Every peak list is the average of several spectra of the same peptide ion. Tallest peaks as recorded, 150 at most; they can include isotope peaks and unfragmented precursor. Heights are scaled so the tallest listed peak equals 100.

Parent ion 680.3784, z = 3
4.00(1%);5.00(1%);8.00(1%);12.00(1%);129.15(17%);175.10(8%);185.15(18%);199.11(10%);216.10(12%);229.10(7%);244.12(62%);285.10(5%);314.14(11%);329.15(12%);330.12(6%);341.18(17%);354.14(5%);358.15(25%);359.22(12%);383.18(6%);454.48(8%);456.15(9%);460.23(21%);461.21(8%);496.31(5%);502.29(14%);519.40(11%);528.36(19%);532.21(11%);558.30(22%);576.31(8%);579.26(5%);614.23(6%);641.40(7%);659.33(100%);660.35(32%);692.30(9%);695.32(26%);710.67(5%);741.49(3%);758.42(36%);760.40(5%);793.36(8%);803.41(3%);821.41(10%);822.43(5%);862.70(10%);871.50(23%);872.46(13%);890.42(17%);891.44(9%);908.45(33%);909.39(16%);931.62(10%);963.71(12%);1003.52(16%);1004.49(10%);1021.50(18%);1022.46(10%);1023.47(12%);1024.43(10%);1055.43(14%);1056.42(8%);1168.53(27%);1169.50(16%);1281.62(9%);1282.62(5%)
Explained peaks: 244.12 y2 +PK, 358.15 y3 +N, 558.30 y5 +SL, 659.33 y6 +T, 758.42 y7 +V, 871.50 y8 +L, 963.71 y17 2+, 329.15 b3 +ISQ, 692.30 b6 +LLH, 821.41 b7 +E, 908.45 b8 +S, 1021.50 b9 +L, 1168.53 b10 +M(ox), 1281.62 b11 +L, 129.15 y1-H2O, 341.18 y3-NH3, 803.41 b7-H2O, 890.42 b8-H2O, 1003.52 b9-H2O, 502.29 b9-H2O 2+, 793.36 a7, 660.35 y6 isotope, 822.43 b7 isotope, 872.46 y8 isotope, 909.39 b8 isotope, 1004.49 b9-H2O isotope, 1022.46 b9 isotope, 1169.50 b10 isotope, 1282.62 b11 isotope
Potential peptides:
1. ISQLLHESLM(ox)LVTSLNPK [confident]
Mods: oxidation on M10
Chemical formula: C90H155N23O28S
Monoisotopic mass: 2038.1133 Da
Explained intensity: 64%

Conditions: The sample derives from Zea mays. Dissociation method: HCD. Low-resolution MS/MS; allow 0.5 m/z on fragment masses.